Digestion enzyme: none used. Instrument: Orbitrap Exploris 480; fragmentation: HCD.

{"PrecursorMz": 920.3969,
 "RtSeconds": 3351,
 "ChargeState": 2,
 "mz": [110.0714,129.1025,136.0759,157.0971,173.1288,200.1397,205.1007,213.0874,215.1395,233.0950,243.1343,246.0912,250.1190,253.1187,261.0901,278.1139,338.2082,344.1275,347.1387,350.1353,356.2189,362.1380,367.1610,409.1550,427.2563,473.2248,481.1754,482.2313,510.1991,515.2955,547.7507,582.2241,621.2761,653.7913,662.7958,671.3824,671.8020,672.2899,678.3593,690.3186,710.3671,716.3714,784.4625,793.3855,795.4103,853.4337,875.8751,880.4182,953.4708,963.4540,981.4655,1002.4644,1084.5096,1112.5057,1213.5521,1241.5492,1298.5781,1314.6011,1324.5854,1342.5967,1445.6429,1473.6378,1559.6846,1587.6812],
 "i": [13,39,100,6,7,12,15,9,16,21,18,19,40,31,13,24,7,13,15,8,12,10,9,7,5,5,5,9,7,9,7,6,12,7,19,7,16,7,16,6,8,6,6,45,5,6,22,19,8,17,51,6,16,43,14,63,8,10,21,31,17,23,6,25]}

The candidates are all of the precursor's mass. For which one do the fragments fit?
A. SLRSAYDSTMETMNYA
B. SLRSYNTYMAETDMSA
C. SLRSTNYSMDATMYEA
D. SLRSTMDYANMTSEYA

Option A, SLRSAYDSTMETMNYA. The b and y ion matches total 15 for A, 1 for B, 1 for C and 3 for D.

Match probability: 99%
Explained peaks: 136.0759 [imm(Y)]; 173.1288 [a2]; 205.1007 [internal TM-28]; 233.0950 [internal TM]; 246.0912 [internal MN]; 250.1190 [internal NY-28]; 253.1187 [y2]; 261.0901 [internal ME]; 278.1139 [internal NY]; 344.1275 [internal TME-18]; 347.1387 [internal TMN]; 350.1353 [y3-17]; 362.1380 [internal TME]; 367.1610 [y3]; 409.1550 [internal MNY]; 481.1754 [y4-17]; 482.2313 [b9-18^2+]; 510.1991 [internal TMNY]; 515.2955 [b5]; 547.7507 [b10-18^2+]; 582.2241 [y5-17]; 621.2761 [b11^2+]; 662.7958 [b12-18^2+]; 671.8020 [b12^2+]; 678.3593 [b6]; 793.3855 [b7]; 875.8751 [b15^2+]; 880.4182 [b8]; 953.4708 [a9]; 963.4540 [b9-18]; 981.4655 [b9]; 1084.5096 [a10]; 1112.5057 [b10]; 1213.5521 [a11]; 1241.5492 [b11]; 1314.6011 [a12]; 1324.5854 [b12-18]; 1342.5967 [b12]; 1445.6429 [a13]; 1473.6378 [b13]; 1559.6846 [a14]; 1587.6812 [b14]